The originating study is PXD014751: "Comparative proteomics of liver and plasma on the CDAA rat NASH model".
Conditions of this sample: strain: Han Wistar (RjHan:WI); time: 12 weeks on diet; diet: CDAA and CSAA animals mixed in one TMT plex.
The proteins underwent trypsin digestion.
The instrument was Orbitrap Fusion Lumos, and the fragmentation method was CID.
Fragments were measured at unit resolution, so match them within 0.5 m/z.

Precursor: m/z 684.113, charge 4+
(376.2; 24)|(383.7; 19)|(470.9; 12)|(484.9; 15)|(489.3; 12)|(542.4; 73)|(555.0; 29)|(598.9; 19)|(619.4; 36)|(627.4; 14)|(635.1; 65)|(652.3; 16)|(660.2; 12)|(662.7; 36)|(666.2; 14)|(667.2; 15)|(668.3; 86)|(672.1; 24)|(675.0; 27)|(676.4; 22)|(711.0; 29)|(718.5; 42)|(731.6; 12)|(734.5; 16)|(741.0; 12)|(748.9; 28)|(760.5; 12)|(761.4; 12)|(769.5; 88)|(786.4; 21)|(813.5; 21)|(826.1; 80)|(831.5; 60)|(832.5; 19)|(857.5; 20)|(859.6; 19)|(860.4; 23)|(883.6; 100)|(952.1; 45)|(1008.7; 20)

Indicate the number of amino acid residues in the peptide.
Residue count: 20.

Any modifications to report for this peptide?
Yes (a TMT 6/10/11-plex tag on the N-terminus and a TMT 6/10/11-plex tag on K17).

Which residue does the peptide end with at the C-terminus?
R, arginine.

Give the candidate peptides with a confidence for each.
{"[+229.1629]-FNQVLHDIGENEGGIDK[+229.1629]FSR": 0.99}

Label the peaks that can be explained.
b6++ 484.9 | b7++ 542.4 | y8++ 555.0 | b8++ 598.9 | b3+ 619.4 | b9++ 627.4 | y15+++ 635.1 | y10++ 676.4 | b4+ 718.5 | y11++ 741.0 | b11++ 748.9 | y12++ 769.5 | b12++ or b5-H2O+ 813.5 | y13++ 826.1 | b5+ 831.5 | b5+ iso1 832.5 | y14++ 883.6 | y15++ 952.1 | y16++ 1008.7

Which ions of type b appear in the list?
b3, b4, b5, b6, b7, b8, b9 and b11.

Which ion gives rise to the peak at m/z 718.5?
The peak at m/z 718.5 comes from b4+, that is, the first 4 residues (FNQV), charge 1+.